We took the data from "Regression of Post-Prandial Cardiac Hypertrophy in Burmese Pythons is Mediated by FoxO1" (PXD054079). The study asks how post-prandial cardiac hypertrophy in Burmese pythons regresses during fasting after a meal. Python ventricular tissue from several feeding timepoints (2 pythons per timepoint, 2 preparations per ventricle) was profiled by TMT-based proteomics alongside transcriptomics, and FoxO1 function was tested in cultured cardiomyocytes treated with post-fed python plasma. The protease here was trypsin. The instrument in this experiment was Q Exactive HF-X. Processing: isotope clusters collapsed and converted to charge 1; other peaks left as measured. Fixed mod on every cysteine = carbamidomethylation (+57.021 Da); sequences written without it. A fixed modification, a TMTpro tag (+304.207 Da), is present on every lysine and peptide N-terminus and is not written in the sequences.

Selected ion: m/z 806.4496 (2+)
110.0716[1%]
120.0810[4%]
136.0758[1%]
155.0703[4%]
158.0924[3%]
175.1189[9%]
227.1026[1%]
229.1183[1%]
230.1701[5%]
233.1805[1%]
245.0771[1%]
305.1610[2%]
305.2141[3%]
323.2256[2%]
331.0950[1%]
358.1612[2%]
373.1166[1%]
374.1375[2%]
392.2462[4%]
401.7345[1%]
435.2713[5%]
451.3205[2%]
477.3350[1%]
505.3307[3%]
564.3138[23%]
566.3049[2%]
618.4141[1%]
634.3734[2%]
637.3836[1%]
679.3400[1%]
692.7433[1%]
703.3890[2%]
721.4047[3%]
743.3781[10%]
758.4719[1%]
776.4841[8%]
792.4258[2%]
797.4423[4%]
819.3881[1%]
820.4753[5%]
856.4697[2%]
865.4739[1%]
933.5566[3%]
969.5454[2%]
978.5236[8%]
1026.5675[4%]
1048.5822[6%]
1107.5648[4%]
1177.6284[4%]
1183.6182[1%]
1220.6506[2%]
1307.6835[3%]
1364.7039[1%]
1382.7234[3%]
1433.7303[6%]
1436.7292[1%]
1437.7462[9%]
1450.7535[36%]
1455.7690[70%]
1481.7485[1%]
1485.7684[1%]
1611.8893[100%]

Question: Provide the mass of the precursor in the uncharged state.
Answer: Taking the proton mass 1.00728 off the m/z and then multiplying by 2 gives 1610.885 Da.

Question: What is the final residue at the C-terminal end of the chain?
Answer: The residue is arginine (R).

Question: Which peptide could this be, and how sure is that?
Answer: SIESVLDELFR (confidence 99%)

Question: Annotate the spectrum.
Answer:
ion	m/z
prec	1611.89
y4	564.31
y1	175.12
y8	978.52
b7	1048.58
b5	820.48
y3	435.27
b8	1177.63
y9	1107.56
b1	392.25
F immonium	120.08
prec-18^2	797.44
b4	721.40
b6	933.56
y1-17	158.09
b2	505.33
cleaved tag	305.21
y10	1220.65
b3	634.37
y2-17	305.16
b4-18	703.39
y6	792.43
LDE internal	358.16
y5	679.34
a2	477.34

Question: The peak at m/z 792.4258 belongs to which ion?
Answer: The peak at m/z 792.4258 is the ion y6, which here means the last 6 residues (LDELFR), charge 1+.

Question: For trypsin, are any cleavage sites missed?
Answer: No.

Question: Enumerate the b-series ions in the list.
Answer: b1, b2, b3, b4, b5, b6, b7 and b8.